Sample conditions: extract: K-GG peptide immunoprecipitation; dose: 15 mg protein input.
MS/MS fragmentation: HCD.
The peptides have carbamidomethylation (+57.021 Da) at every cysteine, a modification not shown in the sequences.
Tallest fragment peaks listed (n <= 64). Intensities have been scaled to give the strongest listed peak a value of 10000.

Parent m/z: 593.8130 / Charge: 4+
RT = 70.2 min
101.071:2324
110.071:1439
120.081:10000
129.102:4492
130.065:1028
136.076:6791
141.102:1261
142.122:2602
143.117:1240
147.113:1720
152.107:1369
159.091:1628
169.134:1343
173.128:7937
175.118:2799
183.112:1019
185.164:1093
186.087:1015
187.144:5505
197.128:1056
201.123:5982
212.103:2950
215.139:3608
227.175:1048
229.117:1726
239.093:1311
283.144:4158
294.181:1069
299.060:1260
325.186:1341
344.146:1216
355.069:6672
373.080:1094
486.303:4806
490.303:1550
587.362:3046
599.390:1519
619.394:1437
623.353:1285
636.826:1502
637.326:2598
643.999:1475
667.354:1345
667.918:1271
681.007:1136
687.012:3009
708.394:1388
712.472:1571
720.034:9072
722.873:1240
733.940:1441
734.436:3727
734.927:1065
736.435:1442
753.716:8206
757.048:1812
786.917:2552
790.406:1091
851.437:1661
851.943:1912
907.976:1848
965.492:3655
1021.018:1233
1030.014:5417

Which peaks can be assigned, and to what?
y5 (587.362) | y5++ (294.181) | y6 (734.436) | y11++ (722.873) | y12++ (786.917) | y13++ (851.437) | y14++ (907.976) | y15++ (965.492) | y15+++ (643.999) | y16++ (1030.014) | y16+++ (687.012) | y17+++ (720.034) | y18+++ (753.716) | b2 (215.139) | y16-H2O++ (1021.018) | b2-H2O (197.128) | a2 (187.144) | TV-CO internal (173.128) | TV-H2O internal (183.112) | TV internal (201.123) | VE internal (229.117) | VED internal (344.146) | Imm-F (120.081) | Imm-Y (136.076) | y13++ isotope (851.943)

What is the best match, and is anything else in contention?
LTVEDLEKERDFYFGKLRN, firm

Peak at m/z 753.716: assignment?
At m/z 753.716 the ion is y18+++, which denotes the last 18 residues (TVEDLEKERDFYFGKLRN), charge 3+.

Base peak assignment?
Ion: Imm-F. m/z: 120.081. Corresponds to the immonium ion of phenylalanine.